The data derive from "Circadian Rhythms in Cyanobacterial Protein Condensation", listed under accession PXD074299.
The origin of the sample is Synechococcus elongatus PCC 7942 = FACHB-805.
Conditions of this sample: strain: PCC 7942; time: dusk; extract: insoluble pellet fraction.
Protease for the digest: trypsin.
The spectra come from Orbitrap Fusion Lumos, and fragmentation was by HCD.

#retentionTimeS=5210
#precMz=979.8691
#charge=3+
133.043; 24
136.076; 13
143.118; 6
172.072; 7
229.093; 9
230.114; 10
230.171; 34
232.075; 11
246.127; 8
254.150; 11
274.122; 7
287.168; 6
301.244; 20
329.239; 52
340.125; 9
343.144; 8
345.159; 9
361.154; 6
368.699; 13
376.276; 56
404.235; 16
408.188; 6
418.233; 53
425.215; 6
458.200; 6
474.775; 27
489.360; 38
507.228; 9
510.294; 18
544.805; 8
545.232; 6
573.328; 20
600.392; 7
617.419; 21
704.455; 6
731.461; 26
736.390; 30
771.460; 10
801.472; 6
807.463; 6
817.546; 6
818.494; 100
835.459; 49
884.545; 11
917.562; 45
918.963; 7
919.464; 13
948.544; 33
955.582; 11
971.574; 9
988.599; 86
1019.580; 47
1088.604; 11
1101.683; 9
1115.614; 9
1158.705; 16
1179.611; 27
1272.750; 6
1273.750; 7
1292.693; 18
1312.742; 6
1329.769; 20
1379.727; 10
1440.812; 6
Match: [+229.1629]-VPM[+15.9949]YVLAC[+57.0215]LSTQGNGIAVSNQLK[+229.1629]
Assignment confidence: 99%
Molecular formula: C123[13C]8H219N31[15N]2O38S2 | Explained intensity: 80% | Stretches of unproven order: P2-M3, T11-Q12
Explained peaks:
y(5) 818.494
y(7) 988.599
y(1) 376.276
b(1) 329.239
b(5) 835.459
b(7) 1019.580
y(6) 917.562
y(2) 489.360
whole tag 230.171
b(6) 948.544
b(4) 736.390
b(8) 1179.611
y(4) 731.461
immonium C(cam) 133.043
y(3) 617.419
y(11) 1329.769
a(1) 301.244
b(3) 573.328
b(9) 1292.693
y(9) 1158.705
immonium Y 136.076
b(7)-64 955.582
AC[+57.0215] internal 232.075
b(6)-64 884.545
b(10) 1379.727
b(5)-64 771.460
TQ internal 230.114
GNG internal 229.093
y(8) 1101.683
LAC[+57.0215] internal 345.159
b(8)-64 1115.614
y(7)-17 971.574
PM[+15.9949]YV internal 507.228
C[+57.0215]L-28 internal 246.127
C[+57.0215]LS-18 internal 343.144
y(3)-17 600.392
y(10) iso1 1273.750
C[+57.0215]L internal 274.122
GN internal 172.072
y(5)-17 801.472
y(10) 1272.750
C[+57.0215]LS internal 361.154
y(11)-17 1312.742
a(5) 807.463
y(12)-17 1440.812